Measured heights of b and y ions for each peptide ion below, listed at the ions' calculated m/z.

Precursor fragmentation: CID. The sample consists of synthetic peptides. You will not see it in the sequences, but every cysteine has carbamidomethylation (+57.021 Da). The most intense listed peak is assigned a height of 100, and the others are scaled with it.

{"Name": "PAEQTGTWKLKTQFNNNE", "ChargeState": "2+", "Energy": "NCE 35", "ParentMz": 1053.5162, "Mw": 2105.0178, "peaks": [[298.14, 3, "b3"], [376.15, 4, "y3"], [426.20, 13, "b4"], [490.19, 12, "y4"], [527.25, 6, "b5"], [556.79, 4, "b10^2"], [584.27, 8, "b6"], [618.32, 4, "y10^2"], [620.84, 4, "b11^2"], [637.26, 18, "y5"], [671.36, 1, "b12^2"], [685.32, 12, "b7"], [735.39, 3, "b13^2"], [761.89, 3, "y12^2"], [765.32, 12, "y6"], [808.93, 22, "b14^2"], [840.92, 6, "y14^2"], [866.36, 56, "y7"], [871.39, 21, "b8"], [904.95, 31, "y15^2"], [922.97, 45, "b16^2"], [969.47, 23, "y16^2"], [979.99, 100, "b17^2"], [994.46, 68, "y8"], [999.49, 40, "b9"], [1004.99, 21, "y17^2"], [1107.54, 58, "y9"], [1112.57, 59, "b10"], [1235.64, 42, "y10"], [1240.67, 83, "b11"], [1341.72, 18, "b12"], [1421.72, 29, "y11"], [1469.77, 54, "b13"], [1522.76, 10, "y12"], [1579.79, 28, "y13"], [1616.84, 32, "b14"], [1680.83, 12, "y14"], [1730.89, 5, "b15"]]}

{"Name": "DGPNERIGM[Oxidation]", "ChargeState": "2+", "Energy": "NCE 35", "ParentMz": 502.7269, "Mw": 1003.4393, "peaks": [[166.05, 42, "y1"], [223.07, 27, "y2"], [270.11, 1, "b3"], [336.16, 21, "y3"], [384.15, 4, "b4"], [416.70, 100, "y7^2"], [420.20, 27, "b8^2"], [445.21, 18, "y8^2"], [492.26, 26, "y4"], [513.19, 5, "b5"], [621.30, 15, "y5"], [669.30, 13, "b6"], [735.35, 6, "y6"], [782.38, 22, "b7"], [832.40, 2, "y7"], [839.40, 51, "b8"]]}

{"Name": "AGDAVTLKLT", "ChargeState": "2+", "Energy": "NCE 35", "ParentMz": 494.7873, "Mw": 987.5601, "peaks": [[233.15, 28, "y2"], [244.09, 15, "b3"], [315.13, 22, "b4"], [361.24, 27, "y3"], [378.72, 5, "b8^2"], [414.20, 57, "b5"], [430.76, 3, "y8^2"], [435.26, 28, "b9^2"], [459.27, 3, "y9^2"], [474.33, 23, "y4"], [515.25, 8, "b6"], [575.38, 100, "y5"], [628.33, 27, "b7"], [674.44, 35, "y6"], [745.48, 10, "y7"], [756.43, 38, "b8"], [860.51, 3, "y8"], [869.51, 72, "b9"]]}